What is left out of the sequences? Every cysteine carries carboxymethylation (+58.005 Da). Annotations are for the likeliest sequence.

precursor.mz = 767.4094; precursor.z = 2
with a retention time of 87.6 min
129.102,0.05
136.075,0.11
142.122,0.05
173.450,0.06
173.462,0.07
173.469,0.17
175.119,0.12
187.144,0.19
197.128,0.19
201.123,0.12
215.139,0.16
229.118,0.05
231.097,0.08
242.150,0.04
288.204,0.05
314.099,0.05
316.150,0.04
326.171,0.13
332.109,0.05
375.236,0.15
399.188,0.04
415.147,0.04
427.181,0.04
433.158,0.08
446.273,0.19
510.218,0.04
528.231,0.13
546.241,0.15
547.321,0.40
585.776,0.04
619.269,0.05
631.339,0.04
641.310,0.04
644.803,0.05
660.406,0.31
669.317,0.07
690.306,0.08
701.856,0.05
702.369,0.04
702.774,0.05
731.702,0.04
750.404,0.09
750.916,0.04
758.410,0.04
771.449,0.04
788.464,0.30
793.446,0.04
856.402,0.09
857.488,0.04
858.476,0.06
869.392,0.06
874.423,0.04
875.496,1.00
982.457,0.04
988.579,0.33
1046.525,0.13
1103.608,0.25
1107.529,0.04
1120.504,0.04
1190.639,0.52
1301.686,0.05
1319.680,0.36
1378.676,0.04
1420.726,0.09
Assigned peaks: 175.12 y1 | 288.20 y2 | 375.24 y3 | 446.27 y4 | 547.32 y5 | 660.41 y6 | 788.46 y7 | 875.50 y8 | 988.58 y9 | 1103.61 y10 | 1190.64 y11 | 1319.68 y12 | 1420.73 y13 | 215.14 b2 | 546.24 b5 | 874.42 b8 | 857.49 y8-H2O | 858.48 y8-NH3 | 197.13 b2-H2O | 326.17 b3-H2O | 528.23 b5-H2O | 641.31 b6-H2O | 856.40 b8-H2O | 187.14 a2 | 758.41 p-H2O(2+) | 201.12 internal LS | 229.12 internal DL | 231.10 internal TE | 242.15 internal QL | 314.10 internal ESD-H2O | 316.15 internal SDL | 332.11 internal ESD | 433.16 internal TESD
Putative IDs:
- ITESDLSQLTASIR (prob. 0.99)
Molecular formula: C64H112N18O25
Matched intensity: 77%
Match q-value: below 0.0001
Precursor neutral mass: 1532.804 Da
Order taken from the database: none

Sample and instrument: Organism(s): Sus scrofa. Sample conditions: material: vocal fold; treatment: native (not decellularized). The proteins underwent trypsin digestion. Spectra from Orbitrap Fusion.